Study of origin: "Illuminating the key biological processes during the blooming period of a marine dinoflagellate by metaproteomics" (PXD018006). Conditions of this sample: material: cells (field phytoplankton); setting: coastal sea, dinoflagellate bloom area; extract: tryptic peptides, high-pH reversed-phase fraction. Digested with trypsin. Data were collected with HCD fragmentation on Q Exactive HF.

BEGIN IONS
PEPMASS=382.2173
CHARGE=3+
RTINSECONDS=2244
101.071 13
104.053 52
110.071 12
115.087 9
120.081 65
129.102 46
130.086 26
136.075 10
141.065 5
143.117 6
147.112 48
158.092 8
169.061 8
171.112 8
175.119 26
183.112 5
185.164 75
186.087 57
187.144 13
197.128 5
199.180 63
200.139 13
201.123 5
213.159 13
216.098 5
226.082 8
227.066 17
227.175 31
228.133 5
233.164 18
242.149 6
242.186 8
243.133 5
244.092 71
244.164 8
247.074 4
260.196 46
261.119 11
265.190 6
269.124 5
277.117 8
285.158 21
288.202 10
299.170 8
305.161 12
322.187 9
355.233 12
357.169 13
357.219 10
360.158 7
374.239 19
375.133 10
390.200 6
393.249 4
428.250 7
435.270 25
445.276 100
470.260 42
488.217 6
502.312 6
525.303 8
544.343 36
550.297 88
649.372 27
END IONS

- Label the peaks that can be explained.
  101.071,imm. Q
104.053,imm. M
129.102,y1-H2O
130.086,y1-NH3
147.112,y1
199.180,a2
227.175,b2
242.186,y2-H2O
260.196,y2
299.170,int ANL
355.233,b3
374.239,y3
375.133,int QDM
428.250,y4-NH3
445.276,y4
470.260,b4
488.217,int IQDM
544.343,y5

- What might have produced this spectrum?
  LIQDMVANLK (99%)

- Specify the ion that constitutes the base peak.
  Ion y4 is the peak at m/z 445.276: the last 4 residues (ANLK), charge 1+.